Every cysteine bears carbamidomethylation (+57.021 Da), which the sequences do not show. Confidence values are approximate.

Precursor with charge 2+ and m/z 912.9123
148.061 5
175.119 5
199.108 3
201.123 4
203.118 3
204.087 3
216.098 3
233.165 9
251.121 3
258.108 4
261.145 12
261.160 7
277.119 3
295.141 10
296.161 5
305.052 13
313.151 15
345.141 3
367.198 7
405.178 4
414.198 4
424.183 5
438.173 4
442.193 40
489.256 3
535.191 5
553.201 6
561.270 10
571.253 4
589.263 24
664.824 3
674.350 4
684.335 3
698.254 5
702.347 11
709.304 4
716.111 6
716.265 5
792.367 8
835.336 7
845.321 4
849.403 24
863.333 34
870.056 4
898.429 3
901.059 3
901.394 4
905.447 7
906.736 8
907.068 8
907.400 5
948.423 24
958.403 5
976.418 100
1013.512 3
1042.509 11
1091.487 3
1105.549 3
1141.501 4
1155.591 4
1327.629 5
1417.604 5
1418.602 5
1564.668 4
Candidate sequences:
1) HGAGDDYFIPSQEFLE (prob. 99%)
Modified residues: none
Elemental formula: C83H113N19O28
Precursor mass error: +5.4 ppm
Bonds covered: 8 of 15
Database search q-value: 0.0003
Protein match: SPARC-like protein 1 (Sparcl1, P70663)
Protein positions: 343-358
Observed mass: 1823.810 Da
Termini: one end was not made by the enzyme
Stretches of unproven order: H1-D5, P10-E13
Peak annotations: 148.061: y1, 261.145: y2, 849.403: y7, 438.173: b5, 553.201: b6, 716.265: b7, 863.333: b8, 976.418: b9, 1417.604: b13, 709.304: b13^2, 1564.668: b14, 535.191: b6-18, 698.254: b7-18, 845.321: b8-18, 958.403: b9-18, 835.336: a8, 948.423: a9, 295.141: internal PSQ-18, 313.151: internal PSQ, 345.141: internal SQE, 405.178: internal QEF, 442.193: internal PSQE, 589.263: internal PSQEF, 702.347: internal PSQEFL, 1418.602: b13 13C

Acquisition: Organism(s): Mus musculus. Conditions of this sample: material: cerebrospinal fluid. Proteolytic enzyme: trypsin. Instrument = Q Exactive HF; fragmentation = HCD.